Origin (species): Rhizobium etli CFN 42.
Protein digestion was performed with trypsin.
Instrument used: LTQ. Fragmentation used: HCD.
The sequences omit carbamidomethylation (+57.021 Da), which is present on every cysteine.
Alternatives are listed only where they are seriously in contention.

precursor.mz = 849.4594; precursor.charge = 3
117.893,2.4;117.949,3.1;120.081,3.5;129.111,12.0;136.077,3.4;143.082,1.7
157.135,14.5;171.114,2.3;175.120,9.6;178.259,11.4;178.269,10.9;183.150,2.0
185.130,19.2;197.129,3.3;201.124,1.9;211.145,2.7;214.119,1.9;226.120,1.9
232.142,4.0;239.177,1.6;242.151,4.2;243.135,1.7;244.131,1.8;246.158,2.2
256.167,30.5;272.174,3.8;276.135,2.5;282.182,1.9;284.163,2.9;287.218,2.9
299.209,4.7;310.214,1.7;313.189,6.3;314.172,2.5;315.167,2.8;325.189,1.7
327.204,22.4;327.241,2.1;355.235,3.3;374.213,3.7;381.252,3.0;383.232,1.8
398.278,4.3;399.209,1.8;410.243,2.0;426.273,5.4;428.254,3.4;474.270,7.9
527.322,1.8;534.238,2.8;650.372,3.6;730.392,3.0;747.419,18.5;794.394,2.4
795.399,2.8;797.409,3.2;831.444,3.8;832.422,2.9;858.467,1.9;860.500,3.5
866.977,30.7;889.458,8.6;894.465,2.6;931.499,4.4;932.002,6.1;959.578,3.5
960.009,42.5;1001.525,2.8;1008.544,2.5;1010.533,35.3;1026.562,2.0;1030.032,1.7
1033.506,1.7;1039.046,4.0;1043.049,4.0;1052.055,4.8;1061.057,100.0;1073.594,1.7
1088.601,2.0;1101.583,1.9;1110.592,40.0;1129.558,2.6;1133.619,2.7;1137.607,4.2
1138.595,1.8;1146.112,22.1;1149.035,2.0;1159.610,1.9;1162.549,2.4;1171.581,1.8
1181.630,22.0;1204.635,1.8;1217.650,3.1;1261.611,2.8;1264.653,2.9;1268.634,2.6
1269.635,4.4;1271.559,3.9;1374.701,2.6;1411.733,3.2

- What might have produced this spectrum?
  - ALAAVTTGEPVYREEVLPGAVFTR (secure, 99%)

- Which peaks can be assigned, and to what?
  immonium F 120.081
immonium Y 136.077
internal AA 143.082
a2 157.135
internal AV 171.114
y1 175.120
internal LP-CO 183.150
b2 185.130
internal PV 197.129
internal VT 201.124
internal LP 211.145
internal PGA 226.120
internal AAV 242.151
b3 256.167
a4 299.209
internal VLP 310.214
internal PGAV 325.189
b4 327.204
internal LAAV 355.235
y7^2+ 374.213
a5 398.278
b5 426.273
b6 527.322
y7-NH3 730.392
y7 747.419
y15-NH3^2+ 858.467
y8 860.500
y15^2+ 866.977
y16^2+ 931.499
y16^2+ iso1 932.002
y9 959.578
y17^2+ 960.009
y18-H2O^2+ 1001.525
y18^2+ 1010.533
y19-H2O^2+ 1052.055
y19^2+ 1061.057
y20-H2O^2+ 1101.583
y20^2+ 1110.592
y21-NH3^2+ 1137.607
y21^2+ 1146.112
y22^2+ 1181.630
y11 1217.650